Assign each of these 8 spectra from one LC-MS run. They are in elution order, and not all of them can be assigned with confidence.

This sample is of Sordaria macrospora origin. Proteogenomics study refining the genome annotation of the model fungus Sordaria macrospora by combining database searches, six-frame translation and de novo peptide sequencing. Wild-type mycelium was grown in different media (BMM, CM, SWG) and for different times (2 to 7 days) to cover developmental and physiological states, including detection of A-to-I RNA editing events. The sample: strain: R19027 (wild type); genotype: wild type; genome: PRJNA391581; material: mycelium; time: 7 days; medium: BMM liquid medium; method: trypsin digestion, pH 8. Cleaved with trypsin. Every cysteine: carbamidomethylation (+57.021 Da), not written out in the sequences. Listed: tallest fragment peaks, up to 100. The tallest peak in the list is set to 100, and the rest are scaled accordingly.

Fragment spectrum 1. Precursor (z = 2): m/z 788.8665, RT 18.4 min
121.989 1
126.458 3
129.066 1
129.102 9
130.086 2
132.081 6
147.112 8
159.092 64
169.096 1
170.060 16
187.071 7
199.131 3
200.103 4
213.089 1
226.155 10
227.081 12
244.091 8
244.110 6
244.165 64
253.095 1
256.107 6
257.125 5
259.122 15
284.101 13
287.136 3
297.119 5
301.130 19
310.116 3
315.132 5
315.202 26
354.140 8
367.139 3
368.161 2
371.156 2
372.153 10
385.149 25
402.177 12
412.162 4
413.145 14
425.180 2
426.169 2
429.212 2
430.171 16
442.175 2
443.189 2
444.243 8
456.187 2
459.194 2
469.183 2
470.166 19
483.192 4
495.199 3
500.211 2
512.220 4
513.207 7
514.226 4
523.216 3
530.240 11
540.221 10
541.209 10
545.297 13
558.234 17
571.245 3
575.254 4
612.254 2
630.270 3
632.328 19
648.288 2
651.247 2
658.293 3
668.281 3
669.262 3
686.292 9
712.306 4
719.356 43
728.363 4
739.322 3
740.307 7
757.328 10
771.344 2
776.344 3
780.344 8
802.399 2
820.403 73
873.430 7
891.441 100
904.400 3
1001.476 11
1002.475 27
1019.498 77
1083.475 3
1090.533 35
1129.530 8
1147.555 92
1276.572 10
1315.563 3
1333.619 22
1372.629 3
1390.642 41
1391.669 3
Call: WGGEGAQATSSTEAPK
ID confidence: very strong
Other contenders: none
Error: +1.2 ppm
Measured neutral mass: 1575.718 Da
Termini: one end was not made by the enzyme
Fragment annotation: 891.44 (y9), 1147.56 (y12), 1019.50 (y10), 820.40 (y8), 244.17 (y2), 159.09 (imm(W)), 719.36 (y7), 1390.64 (y15), 1090.53 (y11), 1002.48 (y10-NH3), 315.20 (y3), 1333.62 (y14), 632.33 (y6), 301.13 (b3), 558.23 (b6), 430.17 (b4), 545.30 (y5), 402.18 (a4), 1001.48 (y10-H2O), 540.22 (b6-H2O), 757.33 (b8), 226.16 (y2-H2O), 129.10 (y1-H2O), 686.29 (b7), 147.11 (y1), 444.24 (y4), 780.34 (prec-NH3++), 244.09 (GGE internal), 187.07 (GE internal), 873.43 (y9-H2O), 740.31 (b8-NH3), 244.11 (b2), 315.13 (GEGA internal), 257.13 (GAQ internal), 200.10 (AQ internal), 412.16 (b4-H2O), 739.32 (b8-H2O), 658.29 (a7), 1315.56 (b14-H2O), 669.26 (b7-NH3), 668.28 (b7-H2O), 1372.63 (y15-H2O), 802.40 (y8-H2O), 469.18 (b5-H2O), 130.09 (y1-NH3), 169.10 (AP internal), 129.07 (GA internal)

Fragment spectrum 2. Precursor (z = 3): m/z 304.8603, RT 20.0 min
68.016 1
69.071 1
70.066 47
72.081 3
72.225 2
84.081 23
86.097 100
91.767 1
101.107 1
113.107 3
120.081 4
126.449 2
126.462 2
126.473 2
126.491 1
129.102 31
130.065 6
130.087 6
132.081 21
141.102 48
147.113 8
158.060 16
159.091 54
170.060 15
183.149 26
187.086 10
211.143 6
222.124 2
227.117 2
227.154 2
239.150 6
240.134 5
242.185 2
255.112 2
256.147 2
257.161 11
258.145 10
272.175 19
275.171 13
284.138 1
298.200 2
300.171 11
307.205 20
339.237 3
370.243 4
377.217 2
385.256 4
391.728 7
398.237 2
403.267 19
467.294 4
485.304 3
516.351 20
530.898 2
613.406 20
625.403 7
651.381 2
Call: LWPIKQK
ID confidence: very strong
Other contenders: none
Error: -0.2 ppm
Measured neutral mass: 911.559 Da
Termini: one end was not made by the enzyme
Fragment annotation: 86.10 (imm(L/I)), 159.09 (imm(W)), 70.07 (imm(P)), 129.10 (y1-H2O), 183.15 (PI-CO internal), 84.08 (imm(K-NH3)), 516.35 (y4), 613.41 (y5), 307.21 (y5++), 272.18 (a2), 403.27 (y3), 275.17 (y2), 257.16 (y2-H2O), 300.17 (b2), 258.15 (y2-NH3), 147.11 (y1), 391.73 (y6-NH3++), 130.09 (y1-NH3), 211.14 (PI internal), 385.26 (y3-H2O), 370.24 (IKQ internal), 339.24 (PIK internal), 242.19 (IK internal), 256.15 (WP-CO internal), 284.14 (WP internal), 101.11 (imm(K))

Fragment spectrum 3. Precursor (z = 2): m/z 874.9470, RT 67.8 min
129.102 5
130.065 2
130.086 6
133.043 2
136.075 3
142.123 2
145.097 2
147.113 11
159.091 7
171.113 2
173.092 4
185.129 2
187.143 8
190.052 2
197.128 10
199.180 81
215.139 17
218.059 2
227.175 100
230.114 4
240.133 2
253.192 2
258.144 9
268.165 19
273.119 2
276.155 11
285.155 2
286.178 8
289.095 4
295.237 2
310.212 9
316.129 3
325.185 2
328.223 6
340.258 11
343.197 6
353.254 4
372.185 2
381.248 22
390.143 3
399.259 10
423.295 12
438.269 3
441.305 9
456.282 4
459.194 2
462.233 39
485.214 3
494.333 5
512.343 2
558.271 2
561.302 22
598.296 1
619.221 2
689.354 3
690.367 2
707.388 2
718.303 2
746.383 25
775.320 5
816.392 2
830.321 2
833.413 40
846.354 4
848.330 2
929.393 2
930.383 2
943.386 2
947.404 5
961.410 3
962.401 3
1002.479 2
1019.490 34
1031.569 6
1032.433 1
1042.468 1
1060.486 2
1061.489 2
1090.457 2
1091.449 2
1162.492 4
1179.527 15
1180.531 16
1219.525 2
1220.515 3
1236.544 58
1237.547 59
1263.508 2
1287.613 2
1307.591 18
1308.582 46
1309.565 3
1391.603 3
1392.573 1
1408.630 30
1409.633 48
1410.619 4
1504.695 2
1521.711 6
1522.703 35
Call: IIITAGCWSGQVWEK isolated at M+1
ID confidence: very strong
Other contenders: none
Measured neutral mass: 1747.879 Da (M+1 peak)
Fragment annotation: 227.18 (b2), 199.18 (a2), 1237.55 (y10 isotope), 1236.54 (y10), 1409.63 (y12 isotope), 833.41 (y7), 462.23 (y3), 1522.70 (y13 isotope), 1019.49 (y8), 1408.63 (y12), 746.38 (y6), 561.30 (y4), 1307.59 (y11), 215.14 (IT internal), 1180.53 (y9 isotope), 1179.53 (y9), 423.30 (b4-H2O), 147.11 (y1), 340.26 (b3), 276.16 (y2), 197.13 (IT-H2O internal), 399.26 (IITA internal), 310.21 (IIT-H2O internal), 441.31 (b4), 258.14 (y2-H2O), 187.14 (IT-CO internal), 159.09 (imm(W)), 1521.71 (y13), 343.20 (ITAG internal), 328.22 (IIT internal), 130.09 (y1-NH3), 129.10 (y1-H2O), 494.33 (b5-H2O), 173.09 (TA internal), 289.10 (AGC internal), 230.11 (TAG internal), 1162.49 (y9-NH3), 316.13 (WE internal), 1391.60 (y12-NH3), 390.14 (TAGC internal), 689.35 (y5), 218.06 (GC internal), 459.19 (WSGQ internal), 145.10 (TA-CO internal), 1219.53 (y10-NH3), 285.16 (GQV internal), 372.19 (SGQV internal), 133.04 (imm(C(cam))), 273.12 (SGQ internal), 816.39 (y7-NH3), 512.34 (b5), 1504.70 (y13-NH3)

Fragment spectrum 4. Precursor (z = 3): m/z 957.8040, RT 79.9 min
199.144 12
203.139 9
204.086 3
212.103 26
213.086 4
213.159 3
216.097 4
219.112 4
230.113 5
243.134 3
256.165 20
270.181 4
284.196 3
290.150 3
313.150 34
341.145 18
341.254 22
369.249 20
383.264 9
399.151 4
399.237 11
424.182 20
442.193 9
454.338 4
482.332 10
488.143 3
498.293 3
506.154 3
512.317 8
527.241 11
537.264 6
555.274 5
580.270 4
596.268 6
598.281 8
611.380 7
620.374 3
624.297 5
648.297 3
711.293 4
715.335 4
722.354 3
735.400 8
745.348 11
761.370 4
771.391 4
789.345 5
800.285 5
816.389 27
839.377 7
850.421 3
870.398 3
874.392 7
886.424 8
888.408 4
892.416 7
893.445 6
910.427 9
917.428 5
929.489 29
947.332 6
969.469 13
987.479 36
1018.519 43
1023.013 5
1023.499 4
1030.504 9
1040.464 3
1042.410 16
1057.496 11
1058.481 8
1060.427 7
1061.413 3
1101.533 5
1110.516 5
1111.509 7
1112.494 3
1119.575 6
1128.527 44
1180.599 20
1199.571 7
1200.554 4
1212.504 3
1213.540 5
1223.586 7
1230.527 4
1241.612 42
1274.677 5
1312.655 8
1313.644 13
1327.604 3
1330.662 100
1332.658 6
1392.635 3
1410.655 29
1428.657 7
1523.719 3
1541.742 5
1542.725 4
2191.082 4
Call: VVGIIECDTPDQTLPNTPADDKAFAIA
ID confidence: very strong
Other contenders: none
Error: -3.7 ppm
Measured neutral mass: 2870.390 Da
Termini: one end was not made by the enzyme
Fragment annotation: 1330.66 (y13), 1018.52 (y10), 987.48 (b9), 313.15 (PNT internal), 1410.66 (b13-H2O), 341.25 (a4), 369.25 (b4), 256.17 (b3), 341.15 (PDQ internal), 969.47 (b9-H2O), 1313.64 (y13-NH3), 199.14 (b2), 527.24 (PADDK internal), 482.33 (b5), 442.19 (TPDQ internal), 383.26 (VGII internal), 203.14 (y2), 598.28 (PADDKA internal), 886.42 (b8), 1312.66 (y13-H2O), 735.40 (y7), 1428.66 (b13), 611.38 (b6), 1199.57 (b11), 1119.58 (y11), 596.27 (PNTPAD internal), 1541.74 (b14), 555.27 (PDQTL internal), 270.18 (VGI internal), 454.34 (a5), 399.15 (PADD internal), 1327.60 (b12), 284.20 (GII internal), 1523.72 (b14-H2O), 620.37 (y6), 290.15 (AFA internal), 850.42 (y8), 506.15 (ECDT internal)

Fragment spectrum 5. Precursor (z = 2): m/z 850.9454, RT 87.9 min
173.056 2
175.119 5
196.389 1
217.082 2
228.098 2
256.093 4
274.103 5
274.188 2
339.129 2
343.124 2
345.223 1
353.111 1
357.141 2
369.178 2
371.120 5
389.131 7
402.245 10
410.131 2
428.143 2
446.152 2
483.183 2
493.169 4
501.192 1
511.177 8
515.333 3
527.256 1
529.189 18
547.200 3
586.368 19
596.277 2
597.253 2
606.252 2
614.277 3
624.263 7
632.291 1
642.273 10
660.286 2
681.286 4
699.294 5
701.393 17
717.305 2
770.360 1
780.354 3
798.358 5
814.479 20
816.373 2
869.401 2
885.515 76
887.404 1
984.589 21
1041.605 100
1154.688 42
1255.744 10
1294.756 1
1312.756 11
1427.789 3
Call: N[+0.9840]GTDGTLGVAIDAIGAVR
ID confidence: very strong
Other contenders: none
Error: +1.3 ppm
Measured neutral mass: 1699.876 Da
Fragment annotation: 1041.61 (y11), 885.52 (y9), 1154.69 (y12), 984.59 (y10), 814.48 (y8), 586.37 (y6), 529.19 (b6-H2O), 701.39 (y7), 1312.76 (y14), 642.27 (b7-H2O), 1255.74 (y13), 402.25 (y4), 389.13 (b4), 371.12 (b4-H2O), 274.10 (b3), 699.29 (b8-H2O), 798.36 (b9-H2O), 175.12 (y1), 256.09 (b3-H2O), 547.20 (b6), 515.33 (y5), 1427.79 (y15), 274.19 (y2), 717.31 (b8), 173.06 (b2), 428.14 (b5-H2O), 869.40 (b10-H2O), 816.37 (b9), 446.15 (b5), 660.29 (b7), 217.08 (TD internal), 887.40 (b10), 345.22 (y3), 1294.76 (y14-H2O), 632.29 (a7)

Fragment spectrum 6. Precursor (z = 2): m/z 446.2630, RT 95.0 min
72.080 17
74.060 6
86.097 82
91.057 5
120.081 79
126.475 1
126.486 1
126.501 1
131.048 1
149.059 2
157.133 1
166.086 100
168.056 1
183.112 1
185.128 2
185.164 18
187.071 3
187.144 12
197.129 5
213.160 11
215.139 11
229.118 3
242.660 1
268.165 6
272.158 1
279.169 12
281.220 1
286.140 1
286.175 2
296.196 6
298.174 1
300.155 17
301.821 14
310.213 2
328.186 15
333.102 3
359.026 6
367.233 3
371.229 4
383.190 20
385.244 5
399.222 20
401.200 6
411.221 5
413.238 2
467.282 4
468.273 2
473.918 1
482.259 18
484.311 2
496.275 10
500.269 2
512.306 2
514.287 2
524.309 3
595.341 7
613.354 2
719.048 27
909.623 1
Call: VLDAITLF
ID confidence: very strong
Other contenders: none
Error: +0.1 ppm
Measured neutral mass: 890.511 Da
Termini: one end was not made by the enzyme
Fragment annotation: 166.09 (y1), 86.10 (imm(L/I)), 120.08 (imm(F)), 399.22 (b4), 185.16 (a2), 300.16 (LDA internal), 72.08 (imm(V)), 328.19 (b3), 187.14 (IT-CO internal), 279.17 (y2), 215.14 (IT internal), 213.16 (b2), 595.34 (b6-H2O), 268.17 (AIT-H2O internal), 401.20 (DAIT internal), 74.06 (imm(T)), 197.13 (IT-H2O internal), 371.23 (a4), 187.07 (DA internal), 229.12 (LD internal), 286.18 (AIT internal), 512.31 (b5), 484.31 (a5), 613.35 (b6), 413.24 (LDAI internal), 185.13 (AI internal), 157.13 (AI-CO internal)

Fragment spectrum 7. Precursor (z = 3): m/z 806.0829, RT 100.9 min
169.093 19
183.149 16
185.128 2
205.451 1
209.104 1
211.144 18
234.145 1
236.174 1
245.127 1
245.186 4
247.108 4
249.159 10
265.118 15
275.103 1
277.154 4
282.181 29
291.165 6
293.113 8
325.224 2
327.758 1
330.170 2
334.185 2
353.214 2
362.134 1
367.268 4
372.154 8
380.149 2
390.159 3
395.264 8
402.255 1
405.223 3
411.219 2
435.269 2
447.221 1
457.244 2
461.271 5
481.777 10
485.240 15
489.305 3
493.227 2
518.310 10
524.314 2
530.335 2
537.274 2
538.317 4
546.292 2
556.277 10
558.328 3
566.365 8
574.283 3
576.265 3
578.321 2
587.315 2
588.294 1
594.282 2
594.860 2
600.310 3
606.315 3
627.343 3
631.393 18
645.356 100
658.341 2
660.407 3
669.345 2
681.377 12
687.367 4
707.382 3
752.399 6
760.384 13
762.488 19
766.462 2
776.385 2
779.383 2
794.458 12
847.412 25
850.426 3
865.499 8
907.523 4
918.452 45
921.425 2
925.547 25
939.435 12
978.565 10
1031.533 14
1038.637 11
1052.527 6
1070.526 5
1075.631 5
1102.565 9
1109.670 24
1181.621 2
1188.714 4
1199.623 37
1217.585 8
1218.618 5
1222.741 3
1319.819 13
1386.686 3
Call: IYN[+0.9840]TLYTSLFPALASDPSGLGSK
ID confidence: very strong
Other contenders: none
Error: +2.4 ppm
Measured neutral mass: 2415.227 Da
Fragment annotation: 645.36 (y7), 918.45 (y10), 1199.62 (y13), 282.18 (PAL internal), 847.41 (y9), 265.12 (YT internal), 1031.53 (y11), 760.38 (y8), 939.44 (b8-H2O), 249.16 (a2), 1102.57 (y12), 1217.59 (b10), 291.17 (y3), 1052.53 (b9-H2O), 461.27 (y5), 1070.53 (b9), 247.11 (YT-H2O internal), 277.15 (b2), 627.34 (y7-H2O), 600.31 (y13++), 606.32 (b5), 1181.62 (y13-H2O), 493.23 (b4), 185.13 (AL internal), 588.29 (b5-H2O), 245.13 (FP internal), 234.15 (y2)

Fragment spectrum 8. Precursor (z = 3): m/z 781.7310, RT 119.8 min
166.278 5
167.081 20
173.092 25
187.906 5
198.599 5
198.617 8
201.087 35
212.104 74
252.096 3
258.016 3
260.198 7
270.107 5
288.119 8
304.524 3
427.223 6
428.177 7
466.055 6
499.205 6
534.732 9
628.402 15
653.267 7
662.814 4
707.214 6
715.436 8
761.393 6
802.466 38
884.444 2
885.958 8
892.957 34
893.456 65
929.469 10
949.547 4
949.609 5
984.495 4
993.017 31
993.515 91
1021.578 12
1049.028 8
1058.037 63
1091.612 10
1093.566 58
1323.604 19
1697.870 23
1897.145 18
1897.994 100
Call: GTAESLSAIEAIAAAFSSPSALLK + a calcium ion in place of two protons (+37.947 Da) (site open)
ID confidence: weak
Other contenders: none
Measured neutral mass: 2342.171 Da
Fragment annotation: 1897.99 (y19), 212.10 (b3-H2O), 893.46 (y18++ isotope), 802.47 (y8), 201.09 (AE internal), 892.96 (y18++), 993.02 (y20++), 173.09 (TA internal), 1697.87 (y17), 1323.60 (b14), 628.40 (y6), 1091.61 (y11), 1049.03 (y21-NH3++), 715.44 (y7), 288.12 (AES internal), 428.18 (b5-H2O), 260.20 (y2), 270.11 (AES-H2O internal), 949.55 (y9), 984.50 (y20-NH3++), 884.44 (y18-NH3++)